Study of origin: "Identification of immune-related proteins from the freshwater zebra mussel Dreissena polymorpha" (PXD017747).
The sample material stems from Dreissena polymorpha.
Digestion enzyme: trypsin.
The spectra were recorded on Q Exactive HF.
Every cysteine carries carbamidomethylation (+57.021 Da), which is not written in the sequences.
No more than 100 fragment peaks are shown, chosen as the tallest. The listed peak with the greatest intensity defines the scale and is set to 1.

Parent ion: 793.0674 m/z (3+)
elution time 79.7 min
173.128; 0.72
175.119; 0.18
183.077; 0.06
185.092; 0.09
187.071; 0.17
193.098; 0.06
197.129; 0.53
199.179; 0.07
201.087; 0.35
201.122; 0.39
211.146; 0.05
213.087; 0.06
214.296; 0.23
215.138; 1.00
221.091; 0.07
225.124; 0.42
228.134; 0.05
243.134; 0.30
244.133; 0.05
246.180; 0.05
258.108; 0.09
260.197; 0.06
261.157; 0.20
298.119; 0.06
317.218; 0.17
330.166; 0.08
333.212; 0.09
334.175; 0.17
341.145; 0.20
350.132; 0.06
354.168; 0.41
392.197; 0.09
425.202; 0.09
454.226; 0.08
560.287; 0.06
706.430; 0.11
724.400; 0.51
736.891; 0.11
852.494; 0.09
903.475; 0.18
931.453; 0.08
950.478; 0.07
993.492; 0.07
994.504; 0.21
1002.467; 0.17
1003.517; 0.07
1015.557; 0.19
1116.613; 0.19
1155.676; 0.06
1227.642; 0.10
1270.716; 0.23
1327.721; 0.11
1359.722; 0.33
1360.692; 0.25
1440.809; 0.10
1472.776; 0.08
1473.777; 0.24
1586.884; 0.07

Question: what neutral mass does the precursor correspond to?
The m/z less the proton mass (1.00728), all multiplied by 3, is 2376.180 Da.

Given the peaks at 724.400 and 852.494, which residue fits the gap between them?
The step is 128.094; lysine (K) has residue mass 128.095 and matches it.

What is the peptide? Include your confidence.
ELEAEGYIIDQTYKPFFSVK
ID confidence: near certain

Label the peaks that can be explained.
a2 215.138
b2-H2O 225.124
b2 243.134
y2 246.180
internal-AEG 258.108
y3 333.212
internal-GYI 334.175
internal-EGY 350.132
b3-H2O 354.168
internal-PFF 392.197
b4-H2O 425.202
y6 724.400
y12^2+ 736.891
y7 852.494
y15^2+ 903.475
y17-H2O^2+ 994.504
y17^2+ 1003.517
y8 1015.557
y9 1116.613
y10-NH3 1227.642
y12 1472.776